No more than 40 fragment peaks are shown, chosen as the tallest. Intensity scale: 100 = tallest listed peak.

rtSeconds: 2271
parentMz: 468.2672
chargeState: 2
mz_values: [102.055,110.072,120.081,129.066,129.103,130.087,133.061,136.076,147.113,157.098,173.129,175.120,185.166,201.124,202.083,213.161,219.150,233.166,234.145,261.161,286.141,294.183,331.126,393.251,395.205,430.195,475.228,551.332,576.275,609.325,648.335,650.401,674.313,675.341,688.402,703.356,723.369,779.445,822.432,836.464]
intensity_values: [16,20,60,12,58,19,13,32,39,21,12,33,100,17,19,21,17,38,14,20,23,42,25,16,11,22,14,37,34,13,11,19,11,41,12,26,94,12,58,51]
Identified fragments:
mz,ion
147.113,y1+ +K
551.332,y5+
650.401,y6+ +V
779.445,y7+ +E
836.464,y8+ +G
157.098,b2+ +VG
286.141,b3+ +E
130.087,y1-NH3+
129.103,a2+
102.055,E immonium
110.072,H immonium
Best hit: VGEVGPHLK (confidence 0.90)
Modified residues: none | Molecular formula: C42H70N12O12 | Calculated monoisotopic mass: 934.5236 Da | Matched intensity: 27% | Backbone bonds with an ion: 5 of 8 | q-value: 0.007

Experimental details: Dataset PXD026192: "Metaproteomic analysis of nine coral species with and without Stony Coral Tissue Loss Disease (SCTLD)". Conditions of this sample: organism: Diploria labyrinthiformis; material: coral nubbin (tissue with skeleton). The enzyme used for digestion was trypsin. The measurements were made on Orbitrap Fusion Lumos.